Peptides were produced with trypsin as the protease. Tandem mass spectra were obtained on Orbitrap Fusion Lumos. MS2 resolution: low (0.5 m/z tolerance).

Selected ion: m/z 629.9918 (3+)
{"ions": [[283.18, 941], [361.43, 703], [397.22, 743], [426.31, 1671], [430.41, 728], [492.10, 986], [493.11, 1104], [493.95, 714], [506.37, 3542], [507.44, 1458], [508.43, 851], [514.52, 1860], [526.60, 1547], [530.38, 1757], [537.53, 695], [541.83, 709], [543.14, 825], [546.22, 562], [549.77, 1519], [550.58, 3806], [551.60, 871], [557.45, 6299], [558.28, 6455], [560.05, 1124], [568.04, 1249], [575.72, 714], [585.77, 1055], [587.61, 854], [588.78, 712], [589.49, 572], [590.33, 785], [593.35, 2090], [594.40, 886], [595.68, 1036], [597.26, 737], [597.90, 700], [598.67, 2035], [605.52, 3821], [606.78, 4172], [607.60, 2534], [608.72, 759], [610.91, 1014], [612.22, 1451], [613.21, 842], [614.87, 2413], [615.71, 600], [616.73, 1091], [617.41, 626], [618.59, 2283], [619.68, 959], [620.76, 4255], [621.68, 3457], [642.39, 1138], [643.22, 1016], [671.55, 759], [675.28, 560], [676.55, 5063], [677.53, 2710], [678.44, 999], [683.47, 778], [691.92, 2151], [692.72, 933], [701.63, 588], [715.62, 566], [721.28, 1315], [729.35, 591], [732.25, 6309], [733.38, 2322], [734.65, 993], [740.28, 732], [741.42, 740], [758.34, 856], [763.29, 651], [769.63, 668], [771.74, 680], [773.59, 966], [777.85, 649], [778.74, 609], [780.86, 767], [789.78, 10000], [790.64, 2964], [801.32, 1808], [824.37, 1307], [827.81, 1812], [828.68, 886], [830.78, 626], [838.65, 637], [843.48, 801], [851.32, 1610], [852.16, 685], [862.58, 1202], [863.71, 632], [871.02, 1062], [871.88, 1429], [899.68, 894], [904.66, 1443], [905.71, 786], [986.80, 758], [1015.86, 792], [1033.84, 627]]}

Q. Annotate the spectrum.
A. 506.37 is y4, 605.52 is y5, 676.55 is y6, 789.78 is y7, 904.66 is y8, 827.81 is y15(2+), 871.02 is y16(2+), 769.63 is b7, 493.11 is b9(2+), 550.58 is b10(2+), 606.78 is b11(2+), 642.39 is b12(2+), 691.92 is b13(2+), 871.88 is b16(2+), 507.44 is y4 isotope, 677.53 is y6 isotope, 790.64 is y7 isotope, 905.71 is y8 isotope

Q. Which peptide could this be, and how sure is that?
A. FSVGHQLSQDLAVPFDK
Est. probability: 0.99

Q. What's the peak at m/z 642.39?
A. Peak m/z 642.39 -> b12(2+): the first 12 residues (FSVGHQLSQDLA), charge 2+.